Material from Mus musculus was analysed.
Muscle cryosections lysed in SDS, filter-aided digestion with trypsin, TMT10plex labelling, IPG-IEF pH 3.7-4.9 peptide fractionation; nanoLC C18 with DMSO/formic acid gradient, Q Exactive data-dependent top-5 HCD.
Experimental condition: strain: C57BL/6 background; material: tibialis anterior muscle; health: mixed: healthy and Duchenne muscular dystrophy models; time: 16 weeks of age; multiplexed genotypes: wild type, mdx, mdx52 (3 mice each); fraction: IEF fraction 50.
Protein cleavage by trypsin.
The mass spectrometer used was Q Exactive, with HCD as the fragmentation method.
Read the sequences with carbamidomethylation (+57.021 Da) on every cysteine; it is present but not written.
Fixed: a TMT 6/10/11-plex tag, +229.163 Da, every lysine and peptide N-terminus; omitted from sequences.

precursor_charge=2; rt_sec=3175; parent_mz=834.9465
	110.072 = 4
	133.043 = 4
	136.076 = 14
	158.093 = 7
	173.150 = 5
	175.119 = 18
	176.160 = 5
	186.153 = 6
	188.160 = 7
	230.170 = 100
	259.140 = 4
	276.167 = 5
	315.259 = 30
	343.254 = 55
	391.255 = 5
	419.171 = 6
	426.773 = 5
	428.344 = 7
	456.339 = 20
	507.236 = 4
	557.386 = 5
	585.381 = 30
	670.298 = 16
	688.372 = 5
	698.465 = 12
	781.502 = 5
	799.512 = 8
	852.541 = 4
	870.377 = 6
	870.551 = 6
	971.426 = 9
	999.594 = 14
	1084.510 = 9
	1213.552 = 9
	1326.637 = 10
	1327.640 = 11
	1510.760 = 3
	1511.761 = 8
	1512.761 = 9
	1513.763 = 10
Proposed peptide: LIELTAEYACTR, high, 99%
Modified residues: only the fixed ones | Elemental formula: C70[13C]4H122N17[15N]O23S | Calculated mass: 1667.8755 Da | Mass error: +1.7 ppm | Cleavages seen: 10 of 11 | Protein: Complex I assembly factor ACAD9, mitochondrial (Acad9, Q8JZN5) | Location: 322-333 | Protein's organism: Mus musculus | Precursor neutral mass: 1667.878 Da | Order not shown by the fragments: A9-C10
Explained peaks: 230.170 cleaved tag, 343.254 b1+, 585.381 b3+, 315.259 a1+, 456.339 b2+, 175.119 y1+, 670.298 y5+, 999.594 b7+, 136.076 immonium Y, 698.465 b4+, 1327.640 y11+ 13C, 1326.637 y11+, 971.426 y8+, 1084.510 y9+, 1213.552 y10+, 799.512 b5+, 158.093 y1-NH3+, 428.344 a2+, 419.171 y3-NH3+, 870.551 b6+, 870.377 y7+, 781.502 b5-H2O+, 557.386 a3+, 276.167 y2+, 259.140 y2-NH3+, 852.541 b6-H2O+, 133.043 immonium C(cam), 507.236 y4+